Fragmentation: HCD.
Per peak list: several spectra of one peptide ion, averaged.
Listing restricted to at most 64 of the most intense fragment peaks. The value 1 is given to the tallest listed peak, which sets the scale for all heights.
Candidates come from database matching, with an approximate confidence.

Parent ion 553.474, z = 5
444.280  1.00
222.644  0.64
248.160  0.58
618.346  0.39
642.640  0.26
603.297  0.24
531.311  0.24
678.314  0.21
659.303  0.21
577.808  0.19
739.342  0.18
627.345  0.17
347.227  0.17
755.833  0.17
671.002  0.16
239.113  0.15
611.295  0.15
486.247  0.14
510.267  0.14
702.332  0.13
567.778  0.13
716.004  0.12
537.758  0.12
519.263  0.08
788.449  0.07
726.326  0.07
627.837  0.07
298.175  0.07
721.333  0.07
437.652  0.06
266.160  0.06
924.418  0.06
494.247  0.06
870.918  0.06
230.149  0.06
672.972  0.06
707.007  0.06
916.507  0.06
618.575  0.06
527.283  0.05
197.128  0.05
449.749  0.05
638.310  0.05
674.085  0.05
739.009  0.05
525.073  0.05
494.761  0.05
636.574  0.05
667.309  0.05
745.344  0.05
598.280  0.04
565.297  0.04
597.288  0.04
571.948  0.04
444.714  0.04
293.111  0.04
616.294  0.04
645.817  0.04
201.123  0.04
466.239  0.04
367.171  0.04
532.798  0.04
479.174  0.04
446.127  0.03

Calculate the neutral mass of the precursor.
Multiplying (m/z − 1.00728) by 5 gives a neutral mass of 2762.334 Da.

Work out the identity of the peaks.
m/z 248.160: y2 +TK
m/z 347.227: y3 +V
m/z 444.280: y4 +P
m/z 222.644: y4++
m/z 531.311: y5 +S
m/z 266.160: y5++
m/z 618.346: y6 +S
m/z 788.449: y8 +GL
m/z 916.507: y9 +Q
m/z 527.283: y10++ +H
m/z 577.808: y11++ +T
m/z 627.345: y12++ +V
m/z 479.174: b4
m/z 444.714: b7++ +KHK(ox)
m/z 494.247: b8++ +V
m/z 611.295: b10++ +YA
m/z 755.833: b12++ +C(cam)E
m/z 924.418: b15++ +VTH
m/z 659.303: b16+++ +Q
m/z 678.314: b17+++ +G
m/z 716.004: b18+++ +L
m/z 230.149: y2-H2O
m/z 449.749: y9-H2O++
m/z 726.326: b6-H2O
m/z 197.128: internal PV
m/z 201.123: internal VT
m/z 239.113: internal TH
m/z 293.111: internal YE
m/z 298.175: internal PVT
m/z 367.171: internal THQ
m/z 466.239: internal VTHQ
m/z 627.837: y12++ 13C

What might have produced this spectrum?
* ADYEKHK(ox)VYAC(cam)EVTHQGLSSPVTK - 99%

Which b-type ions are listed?
b4, b7, b8, b10, b12, b15, b16, b17 and b18.